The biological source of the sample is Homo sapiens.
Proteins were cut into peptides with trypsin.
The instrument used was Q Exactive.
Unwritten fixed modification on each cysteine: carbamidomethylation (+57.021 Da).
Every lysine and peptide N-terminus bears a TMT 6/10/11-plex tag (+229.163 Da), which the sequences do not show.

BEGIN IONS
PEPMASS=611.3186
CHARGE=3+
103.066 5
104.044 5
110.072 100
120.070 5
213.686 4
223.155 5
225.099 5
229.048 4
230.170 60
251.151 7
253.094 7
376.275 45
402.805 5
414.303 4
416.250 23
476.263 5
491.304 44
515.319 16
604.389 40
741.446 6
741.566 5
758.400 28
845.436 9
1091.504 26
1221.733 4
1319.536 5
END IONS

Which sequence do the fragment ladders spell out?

Precursor m/z = 611.3186, charge = 3+, neutral mass = 1830.934 Da.

y ions read from the C-terminal end; the starting point is water plus a proton (19.018):
y1 376.275: +357.257 = K(+229.16)
y2 491.304: +115.029 = D
y3 604.389: +113.085 = L/I
y4 741.446: +137.057 = H
Intact peptide (MH+) less the final y ion: 1090.50 = a gap (residues unknown)

The b series goes from the N-terminus, and its starting value is a proton (1.007):
b1 416.250: +415.243 = W with the terminal +229.16
b2 515.319: +99.069 = V
b4 758.400: +243.081 = perhaps D + Q, or E + N, or G + W (order unknown)
b5 845.436: +87.036 = S
b7 1091.504: +246.068 = perhaps D + M (order unknown)

Together the steps give WV[gap 243.081]S[gap 246.068]HLDK, with each open stretch written as its mass. Read L as L or I.

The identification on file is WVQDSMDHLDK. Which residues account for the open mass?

243.081: QD, 243.086 by calculation
246.068: MD, 246.067 by calculation
Total: 1830.934 Da calculated, 1830.934 Da from the precursor.

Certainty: 99%
Fragment assignments:
y1 376.28
y2 491.30
y3 604.39
y4 741.45
b1 416.25
b2 515.32
b4 758.40
b5 845.44
b7 1091.50
internal HL-28 223.16
internal DH-28 225.10
internal HL 251.15
internal DH 253.09
H immonium 110.07
intact tag 230.17